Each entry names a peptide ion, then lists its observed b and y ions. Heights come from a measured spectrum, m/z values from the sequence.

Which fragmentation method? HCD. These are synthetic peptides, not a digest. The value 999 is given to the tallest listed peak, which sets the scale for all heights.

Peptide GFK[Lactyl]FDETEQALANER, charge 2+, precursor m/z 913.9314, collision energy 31
175.12 269 y1
205.10 185 b2
304.16 144 y2
405.21 999 b3
418.20 289 y3
489.24 594 y4
552.28 53 b4
602.33 286 y5
638.29 19 y11++
667.31 32 b5
673.36 301 y6
796.35 5 b6
801.42 304 y7
897.40 20 b7
930.46 319 y8
1026.44 28 b8
1031.51 441 y9
1154.50 4 b9
1160.55 283 y10
1225.54 14 b10
1275.58 579 y11
1338.62 9 b11
1422.65 753 y12
1622.77 19 y13

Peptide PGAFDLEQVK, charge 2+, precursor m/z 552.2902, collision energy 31
147.11 858 y1
155.08 999 b2
226.12 852 b3
246.18 200 y2
373.19 233 b4
374.24 184 y3
488.21 485 b5
503.28 196 y4
601.30 78 b6
616.37 463 y5
730.34 103 b7
731.39 275 y6
858.40 210 b8
878.46 352 y7
949.50 351 y8
957.47 15 b9
1006.52 905 y9

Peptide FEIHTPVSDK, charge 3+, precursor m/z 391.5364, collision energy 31
147.11 981 y1
262.14 280 y2
264.13 368 b4++
273.15 451 y5++
277.12 316 b2
314.66 110 b5++
349.17 804 y3
363.18 17 b6++
448.24 151 y4
448.75 227 y8++
513.27 178 y9++
527.26 133 b4
545.29 999 y5
628.31 142 b5
646.34 476 y6
783.40 109 y7

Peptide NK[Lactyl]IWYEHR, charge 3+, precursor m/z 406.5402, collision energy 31
156.59 137 y2++
175.12 835 y1
221.11 42 y3++
302.65 158 y4++
307.67 20 b4++
315.17 618 b2
395.69 589 y5++
428.25 228 b3
441.22 657 y3
452.23 224 y6++
552.29 80 y7++
604.28 999 y4
614.33 40 b4
777.39 15 b5
790.36 680 y5
903.45 36 y6

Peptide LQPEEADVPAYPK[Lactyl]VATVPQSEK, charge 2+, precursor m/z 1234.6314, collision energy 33
147.11 55 y1
242.15 132 b2
363.19 123 y3
588.30 999 y5
668.33 48 b6
687.37 74 y6
783.35 66 b7
788.41 53 y7
859.45 139 y8
882.42 63 b8
958.52 43 y9
1255.69 253 y11
1586.84 214 y14

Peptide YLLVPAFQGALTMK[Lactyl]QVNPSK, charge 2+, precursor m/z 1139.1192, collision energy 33
147.11 58 y1
277.15 999 b2
331.20 85 y3
390.24 360 b3
445.24 118 y4
872.48 76 y7
1003.52 44 y8
1104.57 119 y9
1217.66 78 y10
1345.71 207 y12
1473.77 44 y13
1788.93 216 y16

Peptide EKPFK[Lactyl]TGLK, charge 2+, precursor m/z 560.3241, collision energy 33
147.11 105 y1
258.14 25 b2
260.20 7 y2
317.22 26 y3
418.27 107 y4
431.76 329 y7++
495.80 54 y8++
618.38 122 y5
765.45 139 y6
862.50 999 y7

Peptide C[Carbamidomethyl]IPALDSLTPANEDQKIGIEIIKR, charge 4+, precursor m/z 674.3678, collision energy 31
152.11 12 y2++
175.12 241 y1
274.12 353 b2
371.17 46 b3
414.77 23 y7++
416.30 63 y3
438.27 2 y11+++
442.21 23 b4
529.38 30 y4
535.36 23 y9++
555.30 60 b5
575.33 276 y15+++
599.39 37 y10++
609.01 78 y16+++
656.90 63 y11++
658.42 78 y5
670.32 81 b6
721.42 49 y12++
757.35 93 b7
771.51 32 y6
775.43 4 y21+++
778.44 110 y13++
807.78 76 y22+++
813.96 110 y14++
828.53 213 y7
862.49 999 y15++
870.44 32 b8
877.42 3 b16++
913.01 235 y16++
941.61 145 y8
969.55 43 y17++
971.49 36 b9
1013.07 122 y18++
1069.71 5 y9
1070.58 139 y19++
1127.13 99 y20++
1162.64 31 y21++
1197.77 62 y10
1312.79 6 y11
1441.84 10 y12
1723.97 17 y15

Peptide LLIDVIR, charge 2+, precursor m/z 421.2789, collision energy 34
175.12 273 y1
227.18 125 b2
288.20 40 y2
308.19 5 y5++
387.27 435 y3
502.30 339 y4
615.38 999 y5
728.47 145 y6

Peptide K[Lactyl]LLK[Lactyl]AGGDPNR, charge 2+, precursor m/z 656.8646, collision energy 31
175.12 502 y1
289.16 63 y2
314.21 573 b2
386.21 999 y3
427.29 389 b3
443.72 30 y8++
500.26 164 y9++
501.24 65 y4
615.28 392 y6
627.41 116 b4
686.32 747 y7
698.44 64 b5
886.44 377 y8
927.51 38 b8
999.52 486 y9
1112.61 110 y10

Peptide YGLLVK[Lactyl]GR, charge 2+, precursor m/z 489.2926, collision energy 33
175.12 205 y1
221.09 415 b2
232.14 125 y2
266.17 24 y4++
322.71 21 y5++
334.18 268 b3
402.24 12 b7++
432.26 447 y3
447.26 28 b4
531.32 999 y4
644.41 947 y5
757.49 257 y6
814.51 664 y7

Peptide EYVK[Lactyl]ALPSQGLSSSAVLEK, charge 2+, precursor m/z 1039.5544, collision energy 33
147.11 216 y1
293.11 197 b2
592.30 71 b4
663.33 127 b5
933.53 68 y9
990.55 84 y10
1205.64 96 y12
1302.69 999 y13
1415.77 92 y14
1486.81 118 y15

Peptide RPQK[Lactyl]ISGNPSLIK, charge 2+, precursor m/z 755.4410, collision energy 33
147.11 535 y1
254.16 56 b2
260.20 366 y2
373.28 134 y3
477.26 216 b8++
525.79 81 b9++
557.37 163 y5
569.30 154 b10++
582.34 71 b4
695.42 204 b5
782.45 81 b6
815.46 56 y8
839.47 103 b7
953.52 999 b8
1137.60 266 b10
1250.69 532 b11
1363.77 224 b12